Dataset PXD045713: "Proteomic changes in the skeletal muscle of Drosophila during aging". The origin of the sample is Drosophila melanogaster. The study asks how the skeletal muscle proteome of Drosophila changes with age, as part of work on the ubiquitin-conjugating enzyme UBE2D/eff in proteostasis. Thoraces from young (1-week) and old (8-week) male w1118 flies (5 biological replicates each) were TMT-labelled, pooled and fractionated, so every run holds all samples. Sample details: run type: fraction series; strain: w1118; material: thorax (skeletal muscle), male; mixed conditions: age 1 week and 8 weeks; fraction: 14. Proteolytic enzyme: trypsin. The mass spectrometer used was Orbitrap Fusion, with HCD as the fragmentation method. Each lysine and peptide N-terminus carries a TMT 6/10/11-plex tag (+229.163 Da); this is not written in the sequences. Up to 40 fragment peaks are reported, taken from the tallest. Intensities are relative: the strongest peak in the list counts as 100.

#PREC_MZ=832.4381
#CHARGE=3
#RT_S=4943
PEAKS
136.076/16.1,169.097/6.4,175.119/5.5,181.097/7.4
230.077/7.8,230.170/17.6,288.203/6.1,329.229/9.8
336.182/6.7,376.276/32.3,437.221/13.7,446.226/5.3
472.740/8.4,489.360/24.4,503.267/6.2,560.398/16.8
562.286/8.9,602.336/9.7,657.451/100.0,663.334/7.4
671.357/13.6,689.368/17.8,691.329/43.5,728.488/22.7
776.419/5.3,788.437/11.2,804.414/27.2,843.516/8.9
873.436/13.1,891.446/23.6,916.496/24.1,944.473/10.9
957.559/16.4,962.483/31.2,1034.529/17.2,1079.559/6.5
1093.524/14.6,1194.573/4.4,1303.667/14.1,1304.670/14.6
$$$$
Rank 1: DGTVSVQYLPTAPGEYQVSVR
Estimated probability: 90%
Precursor mass error: +0.7 ppm
Matched intensity: 27%
Bonds covered: 9 of 20
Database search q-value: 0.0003
Annotated peaks: 136.076 (imm(Y)), 175.119 (y1), 230.170 (intact tag), 503.267 (b3), 602.336 (b4), 671.357 (b5-H2O), 689.368 (b5), 788.437 (b6), 916.496 (b7), 1034.529 (y9), 1079.559 (b8), 1303.667 (y12), 1304.670 (y12 isotope)